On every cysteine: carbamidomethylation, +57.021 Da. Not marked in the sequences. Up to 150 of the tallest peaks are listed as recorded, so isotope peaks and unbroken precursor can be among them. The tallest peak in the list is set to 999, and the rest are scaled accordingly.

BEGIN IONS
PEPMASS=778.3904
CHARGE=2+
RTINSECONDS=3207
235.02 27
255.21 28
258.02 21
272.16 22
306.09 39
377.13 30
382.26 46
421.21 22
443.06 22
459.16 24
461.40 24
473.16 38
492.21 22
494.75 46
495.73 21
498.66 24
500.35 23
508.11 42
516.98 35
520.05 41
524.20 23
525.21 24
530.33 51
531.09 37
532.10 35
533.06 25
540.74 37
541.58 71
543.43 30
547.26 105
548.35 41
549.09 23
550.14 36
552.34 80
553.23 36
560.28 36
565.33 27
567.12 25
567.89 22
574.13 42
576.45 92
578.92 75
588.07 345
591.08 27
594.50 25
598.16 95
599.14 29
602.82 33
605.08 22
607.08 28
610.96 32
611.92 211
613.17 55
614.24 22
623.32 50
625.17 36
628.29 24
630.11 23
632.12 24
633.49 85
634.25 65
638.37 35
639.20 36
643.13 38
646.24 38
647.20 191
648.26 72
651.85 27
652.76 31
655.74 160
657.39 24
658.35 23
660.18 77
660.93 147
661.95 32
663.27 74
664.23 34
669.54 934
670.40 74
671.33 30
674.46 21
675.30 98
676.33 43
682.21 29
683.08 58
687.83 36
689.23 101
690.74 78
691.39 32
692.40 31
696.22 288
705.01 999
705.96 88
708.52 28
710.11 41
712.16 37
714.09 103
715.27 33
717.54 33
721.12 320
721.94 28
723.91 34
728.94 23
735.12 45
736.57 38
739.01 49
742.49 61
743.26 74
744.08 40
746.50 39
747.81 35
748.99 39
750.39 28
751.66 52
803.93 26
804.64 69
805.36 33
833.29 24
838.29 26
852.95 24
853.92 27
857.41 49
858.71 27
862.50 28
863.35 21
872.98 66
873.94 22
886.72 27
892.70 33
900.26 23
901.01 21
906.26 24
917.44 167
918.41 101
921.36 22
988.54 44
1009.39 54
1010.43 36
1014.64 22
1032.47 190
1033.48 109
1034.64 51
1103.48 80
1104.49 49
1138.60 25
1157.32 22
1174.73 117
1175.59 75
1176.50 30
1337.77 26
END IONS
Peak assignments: [(524.20, "y5"), (639.20, "y6"), (1009.39, "y9"), (721.12, "y12 2+"), (272.16, "b2"), (547.26, "b4"), (675.30, "b5"), (917.44, "b7"), (1032.47, "b8"), (1103.48, "b9"), (1174.73, "b10"), (588.07, "b10 2+"), (669.54, "b11 2+"), (705.01, "b12 2+"), (657.39, "b5-H2O"), (647.20, "a5"), (548.35, "b4 M+1"), (676.33, "b5 M+1"), (918.41, "b7 M+1"), (1010.43, "y9 M+1"), (1033.48, "b8 M+1"), (1104.49, "b9 M+1"), (1175.59, "b10 M+1")]
Proposed sequence: DRFKKEIDAAYAE
Certainty: confident, 99%
Modified residues: none; Elemental formula: C69H106N18O23; Theoretical neutral mass: 1554.7678 Da; Cleavages seen: 10 of 12; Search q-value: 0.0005; Source protein: Long-chain-fatty-acid--CoA ligase 1 (lcf1, O60135); Protein positions: 664-676; Species: Schizosaccharomyces pombe; Precursor neutral mass: 1554.766 Da

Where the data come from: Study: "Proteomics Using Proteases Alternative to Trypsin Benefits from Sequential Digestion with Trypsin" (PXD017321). Species sampled: Schizosaccharomyces pombe OY26. Experimental condition: strain: oy26; material: whole cell lysate; extract: in-gel digest with AspN. Protein cleavage by Asp-N. Instrument = LTQ Orbitrap Elite; fragmentation = CID. Expect fragment mass errors of up to 0.5 m/z.